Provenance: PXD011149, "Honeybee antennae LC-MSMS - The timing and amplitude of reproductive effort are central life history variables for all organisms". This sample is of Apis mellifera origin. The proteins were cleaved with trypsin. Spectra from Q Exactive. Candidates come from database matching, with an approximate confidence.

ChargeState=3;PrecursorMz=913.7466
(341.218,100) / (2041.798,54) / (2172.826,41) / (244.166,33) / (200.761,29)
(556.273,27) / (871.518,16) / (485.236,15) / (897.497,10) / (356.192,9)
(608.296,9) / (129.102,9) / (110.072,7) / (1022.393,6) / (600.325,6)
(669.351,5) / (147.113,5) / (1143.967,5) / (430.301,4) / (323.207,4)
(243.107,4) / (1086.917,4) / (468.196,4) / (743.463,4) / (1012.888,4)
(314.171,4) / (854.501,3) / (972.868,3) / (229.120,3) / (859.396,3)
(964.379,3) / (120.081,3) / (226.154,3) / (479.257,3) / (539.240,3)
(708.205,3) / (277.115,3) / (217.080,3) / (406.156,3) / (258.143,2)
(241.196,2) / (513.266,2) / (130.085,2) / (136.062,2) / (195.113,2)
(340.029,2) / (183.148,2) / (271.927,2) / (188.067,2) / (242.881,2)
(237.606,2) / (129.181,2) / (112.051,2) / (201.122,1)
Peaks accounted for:
y1 147.113
y2 244.166
y3 341.218
b2 229.120
b4 479.257
b5 608.296
b7 859.396
b16++ 964.379
b17 2041.798
b18 2172.826
b18++ 1086.917
y1-H2O 129.102
y1-NH3 130.085
y2-H2O 226.154
y3-H2O 323.207
b17-NH3++ 1012.888
a2 201.122
imm H 110.072
Peptide call: DILHEHNVDDNEDHDENMIIPPK
Certainty: 0.90
Calculated monoisotopic mass: 2738.2242 Da
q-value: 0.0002
Order not shown by the fragments: D1-I2, L3-H4, H6-N7, V8-E16